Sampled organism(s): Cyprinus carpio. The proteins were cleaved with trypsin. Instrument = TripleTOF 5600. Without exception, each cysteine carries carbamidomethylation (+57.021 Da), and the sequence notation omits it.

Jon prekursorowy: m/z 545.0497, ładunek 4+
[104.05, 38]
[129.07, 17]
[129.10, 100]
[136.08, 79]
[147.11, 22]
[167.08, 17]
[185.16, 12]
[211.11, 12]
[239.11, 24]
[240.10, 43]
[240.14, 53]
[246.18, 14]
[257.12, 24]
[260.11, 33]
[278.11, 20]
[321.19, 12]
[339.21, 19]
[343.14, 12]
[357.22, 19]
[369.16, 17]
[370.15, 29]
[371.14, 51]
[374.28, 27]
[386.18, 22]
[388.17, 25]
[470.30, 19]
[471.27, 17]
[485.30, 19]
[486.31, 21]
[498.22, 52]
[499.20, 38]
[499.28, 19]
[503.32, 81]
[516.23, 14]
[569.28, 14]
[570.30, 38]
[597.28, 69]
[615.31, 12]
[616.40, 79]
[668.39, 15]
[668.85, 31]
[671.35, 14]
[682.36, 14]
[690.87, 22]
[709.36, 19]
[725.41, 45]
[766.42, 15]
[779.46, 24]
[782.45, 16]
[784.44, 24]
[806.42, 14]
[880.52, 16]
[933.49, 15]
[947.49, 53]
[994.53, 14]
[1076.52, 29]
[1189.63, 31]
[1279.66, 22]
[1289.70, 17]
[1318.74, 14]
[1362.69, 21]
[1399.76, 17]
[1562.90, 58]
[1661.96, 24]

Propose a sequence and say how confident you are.
QQMQVLNDRLATYLEKVK
How sure: almost certain, 99%
Also possible: none

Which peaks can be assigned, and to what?
104.05: imm. M, 129.10: y1-H2O+, 136.08: imm. Y, 147.11: y1+, 239.11: b2-H2O+, 240.10: b2-NH3+, 246.18: y2+, 257.12: b2+, 260.11: internal-QM, 370.15: b3-H2O+, 371.14: b3-NH3+, 374.28: y3+, 386.18: internal-NDR, 388.17: b3+, 470.30: internal-LEKV, 485.30: y4-H2O+, 498.22: b4-H2O+, 499.20: b4-NH3+, 503.32: y4+, 516.23: b4+, 597.28: b5-H2O+, 616.40: y5+, 668.39: y11++, 690.87: b12-H2O++, 725.41: y12++, 779.46: y6+, 880.52: y7+, 1279.66: b11-H2O+, 1318.74: y11-NH3+, 1562.90: y13+, 1661.96: y14+

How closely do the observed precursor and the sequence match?
theoretical_mz=545.0491; error=+1.0 ppm.

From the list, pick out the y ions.
y1, y2, y3, y4, y5, y6, y7, y11, y12, y13 and y14.

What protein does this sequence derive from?
Keratin, type I cytoskeletal 47 kDa-like (LOC109084359, A0A9Q9ZTI9), residues 137 to 154 (shared; other genes: 10).

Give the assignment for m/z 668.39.
The peak at m/z 668.39 is y11++: the last 11 residues (DRLATYLEKVK), charge 2+.